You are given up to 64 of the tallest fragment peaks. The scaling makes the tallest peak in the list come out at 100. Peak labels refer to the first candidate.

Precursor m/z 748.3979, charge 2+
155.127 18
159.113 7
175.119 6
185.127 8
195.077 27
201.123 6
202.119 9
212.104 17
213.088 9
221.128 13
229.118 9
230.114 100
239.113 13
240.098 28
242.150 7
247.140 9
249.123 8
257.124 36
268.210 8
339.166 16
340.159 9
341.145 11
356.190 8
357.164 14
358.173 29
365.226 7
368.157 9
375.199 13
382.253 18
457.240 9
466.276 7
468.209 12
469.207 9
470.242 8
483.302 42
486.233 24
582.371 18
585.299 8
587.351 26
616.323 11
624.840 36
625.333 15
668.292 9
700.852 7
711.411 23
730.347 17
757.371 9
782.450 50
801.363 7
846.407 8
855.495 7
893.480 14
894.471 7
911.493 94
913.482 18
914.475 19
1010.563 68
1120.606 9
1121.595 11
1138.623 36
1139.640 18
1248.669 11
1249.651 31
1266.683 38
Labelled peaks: 155.127 -> y1; 201.123 -> internal-VT; 202.119 -> a2; 212.104 -> b2-H2O; 213.088 -> b2-NH3; 229.118 -> internal-VE; 230.114 -> b2; 257.124 -> internal-QQ; 268.210 -> y2; 340.159 -> b3-H2O; 341.145 -> b3-NH3; 356.190 -> internal-QQV; 358.173 -> b3; 365.226 -> y3-NH3; 382.253 -> y3; 466.276 -> y4-NH3; 469.207 -> b4-NH3; 483.302 -> y4; 486.233 -> b4; 582.371 -> y5; 585.299 -> b5; 624.840 -> y11-H2O²⁺; 625.333 -> y11-NH3²⁺; 711.411 -> y6; 782.450 -> y7; 893.480 -> y8-H2O; 894.471 -> y8-NH3; 911.493 -> y8; 1010.563 -> y9; 1120.606 -> y10-H2O; 1121.595 -> y10-NH3; 1138.623 -> y10; 1248.669 -> y11-H2O; 1249.651 -> y11-NH3; 1266.683 -> y11
Proposed peptide: TQQQVEAEVTNIK(+8) (confidence 99%)
Elemental formula: C56[13C]6H106N16[15N]2O24
Precursor error: +2.9 ppm
Matched intensity: 70%
Taxon: Homo sapiens

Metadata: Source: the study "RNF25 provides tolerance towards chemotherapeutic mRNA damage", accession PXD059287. Species of origin: Homo sapiens. Sample conditions: strain: HAP1; material: cells; dose: 5 µM; time: 4 hours; extract: diGly (ubiquitin remnant) peptide enrichment. Protein digestion was performed with trypsin. MS2 spectra: HCD, acquired on Q Exactive Plus.